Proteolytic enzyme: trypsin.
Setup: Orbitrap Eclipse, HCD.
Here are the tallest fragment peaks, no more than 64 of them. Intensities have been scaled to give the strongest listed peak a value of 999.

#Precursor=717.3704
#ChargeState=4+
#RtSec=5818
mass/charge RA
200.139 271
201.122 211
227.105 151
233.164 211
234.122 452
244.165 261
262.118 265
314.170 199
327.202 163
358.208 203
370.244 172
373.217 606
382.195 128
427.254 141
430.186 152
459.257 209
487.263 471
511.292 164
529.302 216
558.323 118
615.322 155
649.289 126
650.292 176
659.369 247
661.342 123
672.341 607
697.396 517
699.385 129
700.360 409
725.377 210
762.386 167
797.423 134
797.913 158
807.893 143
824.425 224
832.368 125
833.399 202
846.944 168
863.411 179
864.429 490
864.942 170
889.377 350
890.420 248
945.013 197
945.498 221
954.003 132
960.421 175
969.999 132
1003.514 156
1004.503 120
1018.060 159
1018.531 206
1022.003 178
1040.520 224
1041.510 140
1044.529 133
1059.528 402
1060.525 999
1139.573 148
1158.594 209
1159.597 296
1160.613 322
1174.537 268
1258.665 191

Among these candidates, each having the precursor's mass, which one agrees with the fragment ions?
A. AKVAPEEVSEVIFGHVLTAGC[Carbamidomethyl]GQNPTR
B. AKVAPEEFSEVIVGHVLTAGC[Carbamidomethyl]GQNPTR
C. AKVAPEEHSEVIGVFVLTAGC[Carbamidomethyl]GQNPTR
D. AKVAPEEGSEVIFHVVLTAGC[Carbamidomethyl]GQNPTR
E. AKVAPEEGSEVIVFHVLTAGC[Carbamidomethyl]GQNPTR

A, that is, AKVAPEEVSEVIFGHVLTAGC[Carbamidomethyl]GQNPTR. The counts of b and y ions that match are 19 for A, 15 for B, 15 for C, 15 for D and 15 for E.

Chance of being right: 90%
Ion assignments: 672.341 y6; 373.217 y3; 864.429 y16(2+); 487.263 y4; 700.360 b13(2+); 889.377 y8; 200.139 b2; 1174.537 y11; 1040.520 b10; 945.498 b18-NH3(2+); 725.377 b7; 945.013 b18-H2O(2+); 1022.003 y19(2+); 960.421 y9; 370.244 b4; 846.944 b16(2+); 1018.060 b20(2+); 615.322 y5; 1139.573 b11; 807.893 y15(2+); 797.423 b15(2+); 954.003 b18(2+); 832.368 y7
Probable second peptide in the scan: NFTASAGIQVVGDDLTVTNPK, charge 3, m/z 716.37; its peaks: 244.165 y2; 262.118 b2; 358.208 y3; 459.257 y4; 558.323 y5; 649.289 b7; 659.369 y6; 1059.528 y10; 1158.594 y11